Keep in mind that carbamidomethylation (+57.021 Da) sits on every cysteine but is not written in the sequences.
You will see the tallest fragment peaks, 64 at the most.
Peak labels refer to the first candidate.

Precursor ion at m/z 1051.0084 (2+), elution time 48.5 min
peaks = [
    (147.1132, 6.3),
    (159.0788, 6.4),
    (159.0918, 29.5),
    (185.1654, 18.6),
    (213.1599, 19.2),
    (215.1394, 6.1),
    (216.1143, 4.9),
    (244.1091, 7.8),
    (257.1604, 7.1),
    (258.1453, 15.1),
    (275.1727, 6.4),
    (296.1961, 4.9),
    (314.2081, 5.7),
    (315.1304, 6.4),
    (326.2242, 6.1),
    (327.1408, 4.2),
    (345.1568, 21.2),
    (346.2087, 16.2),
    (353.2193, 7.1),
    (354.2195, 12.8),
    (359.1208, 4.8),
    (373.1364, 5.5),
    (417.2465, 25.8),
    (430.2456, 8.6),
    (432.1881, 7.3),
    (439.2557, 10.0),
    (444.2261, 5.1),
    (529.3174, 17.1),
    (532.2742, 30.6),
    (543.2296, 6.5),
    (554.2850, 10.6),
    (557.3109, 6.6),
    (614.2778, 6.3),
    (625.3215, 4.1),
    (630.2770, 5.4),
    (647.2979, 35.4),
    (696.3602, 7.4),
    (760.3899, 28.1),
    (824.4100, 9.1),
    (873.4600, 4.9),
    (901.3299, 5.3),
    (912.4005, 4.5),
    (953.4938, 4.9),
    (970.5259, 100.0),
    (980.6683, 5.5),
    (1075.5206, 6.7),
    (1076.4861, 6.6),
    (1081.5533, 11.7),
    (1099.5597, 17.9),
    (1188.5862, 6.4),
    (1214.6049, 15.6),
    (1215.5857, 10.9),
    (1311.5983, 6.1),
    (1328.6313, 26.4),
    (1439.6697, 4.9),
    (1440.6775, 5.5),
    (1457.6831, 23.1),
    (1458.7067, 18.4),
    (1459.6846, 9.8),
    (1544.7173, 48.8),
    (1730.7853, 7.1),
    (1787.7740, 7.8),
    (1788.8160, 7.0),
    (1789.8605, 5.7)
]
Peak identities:
147.1132  y1 +K
275.1727  y2 +Q
346.2087  y3 +A
417.2465  y4 +A
532.2742  y5 +D
647.2979  y6 +D
760.3899  y7 +L
873.4600  y8 +L
970.5259  y9 +P
1099.5597  y10 +E
1214.6049  y11 +D
1328.6313  y12 +N
1457.6831  y13 +E
1544.7173  y14 +S
1730.7853  y15 +W
213.1599  b2 +VL
314.2081  b3 +T
557.3109  b5 +GW
257.1604  y2-18
258.1453  y2-17
630.2770  y6-17
953.4938  y9-17
1081.5533  y10-18
1311.5983  y12-17
1439.6697  y13-18
1440.6775  y13-17
296.1961  b3-18
353.2193  b4-18
185.1654  a2
529.3174  a5
215.1394  int LT
216.1143  int GW-28
244.1091  int GW
345.1568  int TGW
359.1208  int END
373.1364  int DDAA
432.1881  int TGWS
439.2557  int PLLD
554.2850  int PLLDD
625.3215  int PLLDDA
159.0918  Imm-W
Assignment: VLTGWSENDEPLLDDAAQK - high
Mods: none; Monoisotopic mass: 2100.0011 Da; Precursor error: +0.5 ppm; Bonds covered: 17 of 18; Protein: Beta-lactamase-related domain-containing protein (FUG_LOCUS18735, A0A2H3GP30); Order taken from the database: V1-L2

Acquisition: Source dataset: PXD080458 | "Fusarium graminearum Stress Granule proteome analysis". In terms of species, the sample is from Fusarium graminearum. The sample: extract: stress granule-enriched fraction. Digestion: trypsin. Acquired on Q Exactive.